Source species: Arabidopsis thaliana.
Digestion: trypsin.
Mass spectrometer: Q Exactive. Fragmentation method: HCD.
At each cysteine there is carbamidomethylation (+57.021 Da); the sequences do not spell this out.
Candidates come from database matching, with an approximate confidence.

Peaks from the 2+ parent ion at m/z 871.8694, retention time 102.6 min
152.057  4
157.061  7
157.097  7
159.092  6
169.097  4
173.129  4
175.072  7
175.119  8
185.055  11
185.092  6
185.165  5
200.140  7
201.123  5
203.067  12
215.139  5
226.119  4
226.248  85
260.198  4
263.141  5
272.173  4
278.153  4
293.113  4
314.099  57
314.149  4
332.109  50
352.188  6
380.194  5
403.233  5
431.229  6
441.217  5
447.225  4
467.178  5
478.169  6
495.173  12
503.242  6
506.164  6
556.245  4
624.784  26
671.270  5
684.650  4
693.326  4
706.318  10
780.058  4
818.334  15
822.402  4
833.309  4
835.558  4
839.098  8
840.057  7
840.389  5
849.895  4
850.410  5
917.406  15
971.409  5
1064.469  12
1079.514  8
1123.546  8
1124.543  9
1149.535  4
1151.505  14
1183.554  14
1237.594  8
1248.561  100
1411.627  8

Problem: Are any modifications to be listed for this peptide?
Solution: No modification to report.

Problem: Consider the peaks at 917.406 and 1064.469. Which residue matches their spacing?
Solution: Peak-to-peak difference 147.063; matches phenylalanine (F), residue mass 147.068.

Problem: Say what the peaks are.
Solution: y2 +MK (278.153) | y3 +Y (441.217) | y4 +D (556.245) | y5 +D (671.270) | y6 +F (818.334) | y7 +V (917.406) | y8 +F (1064.469) | y9 +S (1151.505) | y10 +P (1248.561) | y10 2+ (624.784) | y11 +Y (1411.627) | y11 2+ (706.318) | b2 +DS (203.067) | b3 +E (332.109) | b4 +Y (495.173) | b2-H2O (185.055) | b3-H2O (314.099) | a2 (175.072) | a4 (467.178) | internal PS-CO (157.097) | internal PS (185.092) | internal EY (293.113) | internal PSFV (431.229) | internal PSFVFD (693.326)

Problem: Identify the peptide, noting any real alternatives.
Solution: DSEYPSFVFDDYMK
How sure: 99%

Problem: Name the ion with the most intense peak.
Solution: Peak m/z 1248.561 -> y10: the last 10 residues (PSFVFDDYMK), charge 1+.

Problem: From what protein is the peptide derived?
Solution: 1-aminocyclopropane-1-carboxylate oxidase 2 (ACO2, Q41931), residues 272 to 285 (shared; other genes: 2).